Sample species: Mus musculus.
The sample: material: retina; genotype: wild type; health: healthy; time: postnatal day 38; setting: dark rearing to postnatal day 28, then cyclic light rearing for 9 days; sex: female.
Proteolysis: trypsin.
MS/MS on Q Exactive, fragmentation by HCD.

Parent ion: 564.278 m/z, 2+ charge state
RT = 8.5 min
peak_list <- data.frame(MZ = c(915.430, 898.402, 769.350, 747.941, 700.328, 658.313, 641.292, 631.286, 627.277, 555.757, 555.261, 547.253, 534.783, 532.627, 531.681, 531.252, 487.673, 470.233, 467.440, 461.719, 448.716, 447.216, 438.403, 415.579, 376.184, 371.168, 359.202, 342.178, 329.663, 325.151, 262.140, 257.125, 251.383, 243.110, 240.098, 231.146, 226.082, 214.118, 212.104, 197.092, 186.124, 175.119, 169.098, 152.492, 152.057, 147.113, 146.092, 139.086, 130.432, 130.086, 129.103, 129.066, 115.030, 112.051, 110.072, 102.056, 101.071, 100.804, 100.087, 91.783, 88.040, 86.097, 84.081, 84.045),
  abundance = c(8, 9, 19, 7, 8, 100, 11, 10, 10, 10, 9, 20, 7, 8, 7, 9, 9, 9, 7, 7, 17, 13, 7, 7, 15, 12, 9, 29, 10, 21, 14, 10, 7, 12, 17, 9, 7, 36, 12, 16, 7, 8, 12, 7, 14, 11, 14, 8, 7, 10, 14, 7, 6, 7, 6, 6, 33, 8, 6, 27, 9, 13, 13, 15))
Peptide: VNQQPNANDK
Certainty: very high
Monoisotopic mass: 1126.5367 Da; Intensity explained: 59%; Bonds covered: 7 of 9; Protein match: Ubiquitin carboxyl-terminal hydrolase 14 (Usp14, Q9JMA1); Organism: Mus musculus; Observed mass: 1126.541 Da
Explained peaks: 147.113 [y1]; 262.140 [y2]; 376.184 [y3]; 447.216 [y4]; 658.313 [y6]; 329.663 [y6 2+]; 214.118 [b2]; 342.178 [b3]; 470.233 [b4]; 129.103 [y1-H2O]; 130.086 [y1-NH3]; 641.292 [y6-NH3]; 769.350 [y7-NH3]; 448.716 [y8-H2O 2+]; 197.092 [b2-NH3]; 325.151 [b3-NH3]; 186.124 [a2]; 555.261 [parent-H2O 2+]; 555.757 [parent-NH3 2+]; 212.104 [PN internal]; 243.110 [NQ internal]; 257.125 [QQ internal]; 371.168 [NQQ internal]; 84.045 [immonium Q-NH3]; 84.081 [immonium K-NH3]; 88.040 [immonium D]; 101.071 [immonium Q]